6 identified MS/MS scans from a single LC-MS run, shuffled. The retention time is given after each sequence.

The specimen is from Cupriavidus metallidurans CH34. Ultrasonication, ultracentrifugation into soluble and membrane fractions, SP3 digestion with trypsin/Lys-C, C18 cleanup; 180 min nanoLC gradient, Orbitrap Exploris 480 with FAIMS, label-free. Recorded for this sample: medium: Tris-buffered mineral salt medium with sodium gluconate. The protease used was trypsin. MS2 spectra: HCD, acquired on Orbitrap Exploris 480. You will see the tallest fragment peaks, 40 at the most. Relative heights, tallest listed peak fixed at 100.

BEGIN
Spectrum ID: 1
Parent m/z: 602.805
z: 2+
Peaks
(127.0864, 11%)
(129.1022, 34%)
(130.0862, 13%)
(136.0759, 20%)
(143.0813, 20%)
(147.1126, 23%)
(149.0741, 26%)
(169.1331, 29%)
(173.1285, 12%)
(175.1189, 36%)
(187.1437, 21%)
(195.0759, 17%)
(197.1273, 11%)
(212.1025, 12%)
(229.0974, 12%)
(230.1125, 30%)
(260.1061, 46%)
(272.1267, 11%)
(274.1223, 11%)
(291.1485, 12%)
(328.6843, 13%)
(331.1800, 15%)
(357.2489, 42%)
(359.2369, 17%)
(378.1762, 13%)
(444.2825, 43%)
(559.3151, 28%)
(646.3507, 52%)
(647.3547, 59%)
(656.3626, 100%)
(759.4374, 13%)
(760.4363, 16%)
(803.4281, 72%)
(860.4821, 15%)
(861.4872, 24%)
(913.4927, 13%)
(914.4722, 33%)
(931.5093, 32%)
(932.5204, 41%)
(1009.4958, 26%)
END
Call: AAMQFPDSPLK
Match probability: 99%
Alternatives: none close
Peak assignments:
mz,ion
129.1022,y1-H2O
130.0862,y1-NH3
143.0813,b2
147.1126,y1
274.1223,b3
328.6843,y6²⁺
357.2489,y3
444.2825,y4
559.3151,y5
656.3626,y6
803.4281,y7
914.4722,y8-NH3
Recorded at 76.9 min

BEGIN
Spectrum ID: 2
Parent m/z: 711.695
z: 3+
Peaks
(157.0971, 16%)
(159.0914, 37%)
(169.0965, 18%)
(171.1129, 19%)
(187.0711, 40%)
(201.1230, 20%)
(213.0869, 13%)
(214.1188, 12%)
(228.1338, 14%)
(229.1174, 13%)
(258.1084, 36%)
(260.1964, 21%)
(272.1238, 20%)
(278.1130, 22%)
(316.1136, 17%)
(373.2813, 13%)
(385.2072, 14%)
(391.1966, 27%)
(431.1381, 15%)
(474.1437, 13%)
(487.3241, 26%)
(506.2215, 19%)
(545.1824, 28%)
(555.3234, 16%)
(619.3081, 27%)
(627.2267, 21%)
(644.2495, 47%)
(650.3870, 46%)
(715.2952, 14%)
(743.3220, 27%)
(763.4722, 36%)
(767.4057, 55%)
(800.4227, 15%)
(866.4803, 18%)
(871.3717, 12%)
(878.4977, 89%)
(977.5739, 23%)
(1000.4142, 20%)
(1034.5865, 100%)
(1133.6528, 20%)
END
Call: VNDDEAVAGEVGVDIYNLIK
Match probability: 99%
Alternatives: none close
Peak assignments:
mz,ion
157.0971,int VG
171.1129,int AV
187.0711,int GE
201.1230,int EV-CO
214.1188,b2
228.1338,int NL
229.1174,int EV
258.1084,int AGE
260.1964,y2
272.1238,int GVD
278.1130,int YN
316.1136,int DEA
373.2813,y3
385.2072,int EVGV
391.1966,int IYN
431.1381,int DDEA
474.1437,int NDDE
487.3241,y4
506.2215,int DIYN
627.2267,b6-NH3
644.2495,b6
650.3870,y5
743.3220,b7
763.4722,y6
871.3717,b9
878.4977,y7
977.5739,y8
1000.4142,b10
1034.5865,y9
1133.6528,y10
Recorded at 142.2 min

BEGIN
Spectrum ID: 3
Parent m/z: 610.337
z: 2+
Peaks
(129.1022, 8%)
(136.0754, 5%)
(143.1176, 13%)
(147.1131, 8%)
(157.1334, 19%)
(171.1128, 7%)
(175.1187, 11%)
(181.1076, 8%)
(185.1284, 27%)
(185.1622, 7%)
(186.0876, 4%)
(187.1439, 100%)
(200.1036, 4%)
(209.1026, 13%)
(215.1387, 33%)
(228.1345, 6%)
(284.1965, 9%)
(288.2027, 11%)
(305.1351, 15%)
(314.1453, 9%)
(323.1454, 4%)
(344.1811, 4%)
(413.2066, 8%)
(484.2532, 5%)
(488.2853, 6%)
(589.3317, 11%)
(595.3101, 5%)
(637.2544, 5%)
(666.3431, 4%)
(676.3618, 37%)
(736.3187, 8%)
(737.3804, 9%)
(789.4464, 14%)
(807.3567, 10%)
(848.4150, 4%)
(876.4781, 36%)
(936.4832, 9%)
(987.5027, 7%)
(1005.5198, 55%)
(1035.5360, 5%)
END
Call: ALVAQAAADYVK
Match probability: 99%
Alternatives: none close
Peak assignments:
mz,ion
129.1022,y1-H2O
136.0754,Y immonium
147.1131,y1
157.1334,a2
185.1284,b2
284.1965,b3
595.3101,y5
666.3431,y6
737.3804,y7
848.4150,y8-NH3
936.4832,y9
1035.5360,y10
Recorded at 65.6 min

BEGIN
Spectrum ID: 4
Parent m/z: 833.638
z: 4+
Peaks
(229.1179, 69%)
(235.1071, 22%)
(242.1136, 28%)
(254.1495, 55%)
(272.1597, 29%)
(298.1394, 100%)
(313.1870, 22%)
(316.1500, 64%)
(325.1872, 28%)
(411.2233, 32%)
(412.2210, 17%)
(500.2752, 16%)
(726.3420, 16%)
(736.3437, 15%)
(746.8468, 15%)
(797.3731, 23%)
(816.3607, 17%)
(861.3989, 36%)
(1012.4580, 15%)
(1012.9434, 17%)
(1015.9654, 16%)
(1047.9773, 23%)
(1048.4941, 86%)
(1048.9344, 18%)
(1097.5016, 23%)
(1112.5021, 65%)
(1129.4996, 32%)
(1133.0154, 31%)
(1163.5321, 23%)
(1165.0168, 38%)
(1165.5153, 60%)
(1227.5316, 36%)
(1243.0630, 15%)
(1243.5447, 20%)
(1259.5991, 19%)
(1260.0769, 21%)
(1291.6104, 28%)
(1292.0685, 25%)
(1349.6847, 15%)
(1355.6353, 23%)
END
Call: DLSLAYSPGVAYAC(cam)EEIHKDPAM(ox)AAEYTSR
Match probability: 99%
Alternatives: none close
Peak assignments:
mz,ion
229.1179,b2
235.1071,int AY
242.1136,int SPG
254.1495,int PGV
272.1597,int SLA
298.1394,b3-H2O
316.1500,b3
325.1872,int PGVA
411.2233,b4-H2O
412.2210,int KDPA
500.2752,b5
726.3420,y6
746.8468,y13²⁺
797.3731,y7
861.3989,y23³⁺
1012.4580,y17²⁺
1015.9654,y18-CH4SO²⁺
1047.9773,y18²⁺
1097.5016,y19-CH4SO²⁺
1112.5021,y10
1129.4996,y19²⁺
1133.0154,y20-CH4SO²⁺
1163.5321,y11-CH4SO
1165.0168,y20²⁺
1165.5153,y20²⁺ iso1
1227.5316,y11
1243.0630,y22²⁺
1291.6104,y23²⁺
1355.6353,y12
Recorded at 99.4 min

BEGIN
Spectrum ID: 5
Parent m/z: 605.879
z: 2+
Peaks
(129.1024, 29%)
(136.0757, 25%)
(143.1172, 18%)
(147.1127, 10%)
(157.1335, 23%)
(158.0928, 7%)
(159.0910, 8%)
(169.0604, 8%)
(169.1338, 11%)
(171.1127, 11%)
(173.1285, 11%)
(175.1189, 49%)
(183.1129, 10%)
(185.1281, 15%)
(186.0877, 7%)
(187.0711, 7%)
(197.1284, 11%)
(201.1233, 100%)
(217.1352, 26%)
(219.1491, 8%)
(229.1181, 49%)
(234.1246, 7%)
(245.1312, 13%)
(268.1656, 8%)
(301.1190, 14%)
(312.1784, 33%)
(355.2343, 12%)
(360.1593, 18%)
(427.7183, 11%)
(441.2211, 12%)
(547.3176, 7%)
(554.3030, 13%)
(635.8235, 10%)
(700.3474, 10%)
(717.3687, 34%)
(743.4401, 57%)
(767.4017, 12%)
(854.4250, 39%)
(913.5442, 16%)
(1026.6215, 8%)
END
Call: AILGLPVSTALR
Match probability: 99%
Alternatives: none close
Peak assignments:
mz,ion
157.1335,a2
158.0928,y1-NH3
175.1189,y1
185.1281,b2
268.1656,int GLP
355.2343,b4
547.3176,y5
743.4401,y7
913.5442,y9
1026.6215,y10
Probably mixed in: DLMLDANFVEGGTSIHYLEHR (4+), giving b2 229.1181, y2 312.1784, b3 360.1593, y3 441.2211, y4 554.3030, y5 717.3687, y6 854.4250
Recorded at 112.3 min

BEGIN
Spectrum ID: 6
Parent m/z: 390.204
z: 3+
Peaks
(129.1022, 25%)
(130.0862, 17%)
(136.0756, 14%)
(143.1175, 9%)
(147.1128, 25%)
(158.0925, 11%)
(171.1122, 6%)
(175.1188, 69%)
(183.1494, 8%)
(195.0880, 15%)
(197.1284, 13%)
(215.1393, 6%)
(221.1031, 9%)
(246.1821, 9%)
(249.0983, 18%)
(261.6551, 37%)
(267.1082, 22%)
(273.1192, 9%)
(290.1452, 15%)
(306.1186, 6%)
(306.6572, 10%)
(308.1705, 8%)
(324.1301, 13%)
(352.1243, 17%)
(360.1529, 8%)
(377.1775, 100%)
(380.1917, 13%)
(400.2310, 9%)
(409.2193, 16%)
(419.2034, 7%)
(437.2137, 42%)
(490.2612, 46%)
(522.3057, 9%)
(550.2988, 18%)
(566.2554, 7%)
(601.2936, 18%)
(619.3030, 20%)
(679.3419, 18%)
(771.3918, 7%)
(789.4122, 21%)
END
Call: IEHGIELSDR
Match probability: 99%
Alternatives: none close
Peak assignments:
mz,ion
143.1175,int GI-CO
158.0925,y1-NH3
171.1122,int GI
175.1188,y1
195.0880,int HG
215.1393,a2
249.0983,int EH-H2O
267.1082,int EH
273.1192,y2-NH3
290.1452,y2
306.1186,int EHG-H2O
308.1705,int HGI
324.1301,int EHG
360.1529,y3-NH3
377.1775,y3
380.1917,b3
409.2193,a4
419.2034,b4-H2O
437.2137,b4
490.2612,y4
522.3057,a5
550.2988,b5
601.2936,y5-H2O
619.3030,y5
679.3419,b6
771.3918,y7-H2O
789.4122,y7
Recorded at 34.4 min